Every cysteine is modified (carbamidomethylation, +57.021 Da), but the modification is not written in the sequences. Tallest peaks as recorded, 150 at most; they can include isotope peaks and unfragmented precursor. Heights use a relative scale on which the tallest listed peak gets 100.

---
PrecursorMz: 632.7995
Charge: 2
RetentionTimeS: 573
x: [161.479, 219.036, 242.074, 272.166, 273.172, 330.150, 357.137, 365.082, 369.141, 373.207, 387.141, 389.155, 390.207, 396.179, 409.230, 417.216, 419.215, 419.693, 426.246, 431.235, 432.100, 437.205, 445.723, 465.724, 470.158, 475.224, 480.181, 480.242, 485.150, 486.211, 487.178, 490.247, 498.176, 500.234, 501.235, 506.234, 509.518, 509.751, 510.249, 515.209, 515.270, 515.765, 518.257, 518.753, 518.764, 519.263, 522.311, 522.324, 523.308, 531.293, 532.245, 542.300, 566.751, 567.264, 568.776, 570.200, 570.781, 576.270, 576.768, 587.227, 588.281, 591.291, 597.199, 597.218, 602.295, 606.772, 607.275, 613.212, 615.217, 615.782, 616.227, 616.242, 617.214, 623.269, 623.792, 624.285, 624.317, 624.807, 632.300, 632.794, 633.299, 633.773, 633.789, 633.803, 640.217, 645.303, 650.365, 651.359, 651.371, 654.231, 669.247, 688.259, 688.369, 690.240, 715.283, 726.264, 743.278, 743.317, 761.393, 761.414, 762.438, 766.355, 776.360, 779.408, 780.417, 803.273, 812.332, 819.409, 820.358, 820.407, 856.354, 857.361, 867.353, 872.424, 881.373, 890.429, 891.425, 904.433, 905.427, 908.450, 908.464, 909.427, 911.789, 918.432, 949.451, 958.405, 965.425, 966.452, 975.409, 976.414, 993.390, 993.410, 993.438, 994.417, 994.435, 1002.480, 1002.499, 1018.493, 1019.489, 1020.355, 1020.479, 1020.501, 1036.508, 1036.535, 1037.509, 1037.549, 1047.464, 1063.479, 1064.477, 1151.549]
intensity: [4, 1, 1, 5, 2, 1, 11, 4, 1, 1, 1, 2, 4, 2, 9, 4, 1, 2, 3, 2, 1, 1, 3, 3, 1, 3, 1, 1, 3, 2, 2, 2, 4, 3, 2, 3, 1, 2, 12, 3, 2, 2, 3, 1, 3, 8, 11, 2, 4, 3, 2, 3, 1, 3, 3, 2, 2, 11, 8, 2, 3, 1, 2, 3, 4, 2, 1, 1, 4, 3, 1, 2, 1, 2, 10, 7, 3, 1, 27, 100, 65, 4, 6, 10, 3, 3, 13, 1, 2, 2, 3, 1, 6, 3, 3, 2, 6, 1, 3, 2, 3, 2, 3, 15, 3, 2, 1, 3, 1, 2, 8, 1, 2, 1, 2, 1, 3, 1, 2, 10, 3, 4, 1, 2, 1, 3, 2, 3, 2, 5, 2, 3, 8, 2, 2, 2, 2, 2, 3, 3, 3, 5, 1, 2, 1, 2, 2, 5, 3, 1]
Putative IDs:
  (ac)-ADQEEQIHPR [90%]
Modified residues: acetylation on the N-terminus; Formula: C52H81N17O20; Monoisotopic mass: 1263.5844 Da; Bond coverage: 8 of 9; Protein match: LIM domain and actin-binding protein 1 (LIMA1, Q9UHB6); Observed mass: 1263.584 Da; Residues whose order the peaks leave open: P9-R10
Peak identities:
- 272.166: y2
- 409.230: y3
- 522.311: y4
- 650.365: y5
- 779.408: y6
- 390.207: y6²⁺
- 908.464: y7
- 1036.508: y8
- 1151.549: y9
- 576.270: y9²⁺
- 357.137: b3
- 615.217: b5
- 743.278: b6
- 856.354: b7
- 993.410: b8
- 761.393: y6-H2O
- 890.429: y7-H2O
- 891.425: y7-NH3
- 445.723: y7-H2O²⁺
- 1018.493: y8-H2O
- 1019.489: y8-NH3
- 509.751: y8-H2O²⁺
- 510.249: y8-NH3²⁺
- 567.264: y9-H2O²⁺
- 597.218: b5-H2O
- 975.409: b8-H2O
- 587.227: a5
- 715.283: a6
- 965.425: a8
- 623.792: precursor-H2O²⁺
- 624.285: precursor-NH3²⁺
- 632.794: precursor²⁺
- 500.234: int(EEQI)
- 501.235: int(EEQI) 13C
- 576.768: y9²⁺ 13C
- 633.299: precursor²⁺ 13C
- 633.803: precursor²⁺ 13C2
- 651.371: y5 13C
- 780.417: y6 13C
- 857.361: b7 13C
- 994.417: b8 13C
- 1037.509: y8 13C

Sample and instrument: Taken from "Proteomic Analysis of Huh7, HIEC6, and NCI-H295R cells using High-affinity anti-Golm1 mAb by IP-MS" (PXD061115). The biological source of the sample is Homo sapiens. The enzyme used for digestion was trypsin. The data come from Bruker Daltonics timsTOF series.